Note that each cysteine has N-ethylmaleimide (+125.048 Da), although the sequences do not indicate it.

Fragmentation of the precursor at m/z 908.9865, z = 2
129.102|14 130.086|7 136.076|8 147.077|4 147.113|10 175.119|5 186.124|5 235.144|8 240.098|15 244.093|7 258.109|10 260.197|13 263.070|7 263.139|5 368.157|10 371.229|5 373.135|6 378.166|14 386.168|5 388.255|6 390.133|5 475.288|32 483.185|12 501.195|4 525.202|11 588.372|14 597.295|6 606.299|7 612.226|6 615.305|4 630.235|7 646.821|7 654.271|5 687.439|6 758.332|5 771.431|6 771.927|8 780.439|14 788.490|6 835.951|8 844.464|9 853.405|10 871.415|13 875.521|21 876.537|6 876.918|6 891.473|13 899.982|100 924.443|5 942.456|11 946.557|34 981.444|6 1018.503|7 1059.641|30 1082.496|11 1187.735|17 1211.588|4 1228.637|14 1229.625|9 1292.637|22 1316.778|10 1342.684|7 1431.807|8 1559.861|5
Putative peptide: EQQDEKLASTVISQLK, probability 0.99
Modifications: none
Elemental formula: C77H133N21O29
Precursor error: +0.4 ppm
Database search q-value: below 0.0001
Observed mass: 1815.958 Da
Residues the ladder does not order: none
What each peak is:
m/z 147.113: y1
m/z 260.197: y2
m/z 388.255: y3
m/z 475.288: y4
m/z 588.372: y5
m/z 687.439: y6
m/z 788.490: y7
m/z 875.521: y8
m/z 946.557: y9
m/z 1059.641: y10
m/z 1187.735: y11
m/z 1316.778: y12
m/z 1431.807: y13
m/z 1559.861: y14
m/z 780.439: y14^2
m/z 844.464: y15^2
m/z 258.109: b2
m/z 386.168: b3
m/z 501.195: b4
m/z 630.235: b5
m/z 758.332: b6
m/z 871.415: b7
m/z 942.456: b8
m/z 615.305: b11^2
m/z 1342.684: b12
m/z 129.102: y1-18
m/z 130.086: y1-17
m/z 371.229: y3-17
m/z 771.431: y14-18^2
m/z 771.927: y14-17^2
m/z 835.951: y15-17^2
m/z 240.098: b2-18
m/z 368.157: b3-18
m/z 483.185: b4-18
m/z 612.226: b5-18
m/z 853.405: b7-18
m/z 924.443: b8-18
m/z 1211.588: b11-18
m/z 606.299: b11-18^2
m/z 899.982: precursor-18^2
m/z 244.093: QD internal
m/z 373.135: QDE internal

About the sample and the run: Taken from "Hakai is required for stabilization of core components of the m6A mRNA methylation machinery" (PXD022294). Sample organism: Drosophila melanogaster. Sample conditions: strain: S2R+; material: cells; genotype: control knockdown (lacZ dsRNA). The digestion used trypsin. The peptide ions were fragmented by HCD; the mass spectrometer was Q Exactive Plus.